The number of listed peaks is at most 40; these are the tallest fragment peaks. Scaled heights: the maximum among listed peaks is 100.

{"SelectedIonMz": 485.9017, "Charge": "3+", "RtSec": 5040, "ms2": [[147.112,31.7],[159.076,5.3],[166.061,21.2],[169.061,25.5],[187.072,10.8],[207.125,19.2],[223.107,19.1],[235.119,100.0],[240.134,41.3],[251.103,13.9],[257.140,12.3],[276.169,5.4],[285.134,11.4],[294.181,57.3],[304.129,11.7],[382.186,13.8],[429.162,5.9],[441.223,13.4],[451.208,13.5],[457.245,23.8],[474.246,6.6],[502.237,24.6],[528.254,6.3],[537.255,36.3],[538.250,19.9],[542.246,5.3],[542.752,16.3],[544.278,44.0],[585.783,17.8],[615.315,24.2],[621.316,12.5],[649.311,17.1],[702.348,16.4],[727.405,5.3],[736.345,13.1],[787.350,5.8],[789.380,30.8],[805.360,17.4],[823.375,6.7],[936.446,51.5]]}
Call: EGVPHFSSASYFK
Estimated confidence: 99%
Monoisotopic mass: 1454.6830 Da
Share of listed intensity explained: 76%
Bonds covered: 11 of 12
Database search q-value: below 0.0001
Organism: Bdellovibrio bacteriovorus
Precursor neutral mass: 1454.683 Da
Residues the ladder does not order: E1-G2
Peaks accounted for:
  235.119 internal PH
  294.181 y2
  936.446 y8
  544.278 y4
  537.255 y9(2+)
  147.112 y1
  789.380 y7
  169.061 b2-H2O
  502.237 b5-H2O
  615.315 y5
  457.245 y3
  207.125 internal PH-CO
  223.107 internal SY-CO
  585.783 y10(2+)
  649.311 b6-H2O
  702.348 y6
  251.103 internal SY
  382.186 internal PHF
  736.345 b7-H2O
  257.140 internal HF-CO
  285.134 internal HF
  187.072 b2
  823.375 b8-H2O
  528.254 y9-H2O(2+)
  276.169 y2-H2O
  159.076 a2

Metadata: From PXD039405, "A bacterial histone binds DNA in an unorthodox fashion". Experimental condition: organism: Bdellovibrio bacteriovorus; material: cells; extract: whole cell extract; method: Q Exactive, HCD, 120 min gradient. Protease: trypsin. Acquired with HCD fragmentation.